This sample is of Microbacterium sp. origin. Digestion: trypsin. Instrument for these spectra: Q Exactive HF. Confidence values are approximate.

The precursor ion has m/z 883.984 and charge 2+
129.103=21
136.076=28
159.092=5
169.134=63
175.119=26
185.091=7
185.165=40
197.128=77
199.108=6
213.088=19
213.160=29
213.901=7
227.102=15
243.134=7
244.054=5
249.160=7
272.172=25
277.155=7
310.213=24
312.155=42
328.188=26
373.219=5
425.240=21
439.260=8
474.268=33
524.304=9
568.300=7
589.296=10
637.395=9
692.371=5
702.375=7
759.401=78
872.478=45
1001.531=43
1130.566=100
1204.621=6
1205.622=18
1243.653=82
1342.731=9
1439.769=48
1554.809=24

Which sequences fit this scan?
VLDPVIEELGLDTTPR
Confidence in the match: almost certain

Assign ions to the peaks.
169.134  internal-PV-28
175.119  y1
185.091  internal-DP-28
185.165  a2
197.128  internal-PV
199.108  internal-TP
213.088  internal-DP
213.160  b2
243.134  internal-IE
272.172  y2
310.213  internal-PVI
312.155  internal-DPV
328.188  b3
373.219  y3
425.240  b4
474.268  y4
524.304  b5
568.300  internal-PVIEE
589.296  y5
637.395  b6
702.375  y6
759.401  y7
872.478  y8
1001.531  y9
1130.566  y10
1243.653  y11
1342.731  y12
1439.769  y13
1554.809  y14

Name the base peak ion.
m/z 1130.566 is identified as y10, representing the last 10 residues (EELGLDTTPR), charge 1+.